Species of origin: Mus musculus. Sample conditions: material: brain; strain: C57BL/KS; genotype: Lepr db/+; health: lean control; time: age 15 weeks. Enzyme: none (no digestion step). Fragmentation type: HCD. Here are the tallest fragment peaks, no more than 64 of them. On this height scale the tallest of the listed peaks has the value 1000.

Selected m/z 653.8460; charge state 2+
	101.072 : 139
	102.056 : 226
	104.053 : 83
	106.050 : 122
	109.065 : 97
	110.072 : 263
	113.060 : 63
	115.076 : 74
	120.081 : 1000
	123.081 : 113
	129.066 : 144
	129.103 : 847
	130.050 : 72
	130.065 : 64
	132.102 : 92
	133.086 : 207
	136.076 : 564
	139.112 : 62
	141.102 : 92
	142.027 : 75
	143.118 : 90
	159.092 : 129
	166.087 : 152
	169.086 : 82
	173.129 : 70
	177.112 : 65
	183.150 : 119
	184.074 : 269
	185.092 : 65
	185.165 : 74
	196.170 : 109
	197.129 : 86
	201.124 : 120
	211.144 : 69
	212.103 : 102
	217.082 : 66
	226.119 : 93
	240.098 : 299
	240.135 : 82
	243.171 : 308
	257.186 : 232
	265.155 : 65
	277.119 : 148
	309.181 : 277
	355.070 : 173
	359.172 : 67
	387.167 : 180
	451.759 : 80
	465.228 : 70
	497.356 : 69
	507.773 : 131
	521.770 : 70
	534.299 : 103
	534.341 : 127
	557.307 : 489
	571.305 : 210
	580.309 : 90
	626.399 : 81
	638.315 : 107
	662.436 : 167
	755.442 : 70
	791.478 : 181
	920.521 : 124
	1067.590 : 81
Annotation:
y1 +F	166.087
y2 +V	265.155
y4 +RL	534.341
y5 +K	662.436
y6 +E	791.478
y7 +E	920.521
y8 +F	1067.590
y8^2	534.299
b2 +[Gln->pyro-Glu]-QQ	240.098
b3 +F	387.167
b7^2	465.228
b8^2 +L	521.770
b9^2 +V	571.305
y7-18^2	451.759
a2	212.103
a3	359.172
int. KRLV	497.356
imm(Q)	101.072
imm(E)	102.056
imm(F)	120.081
Putative peptide: [Gln->pyro-Glu]-QQFEEKRLVF, probability 99%
Modified residues: cyclisation to pyroglutamate on the N-terminus; Calculated mass: 1305.6717 Da; Matched intensity: 34%; Backbone bonds with an ion: 8 of 9; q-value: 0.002; Organism: Mus musculus; Precursor neutral mass: 1305.677 Da; Residues whose order the peaks leave open: Q1-Q2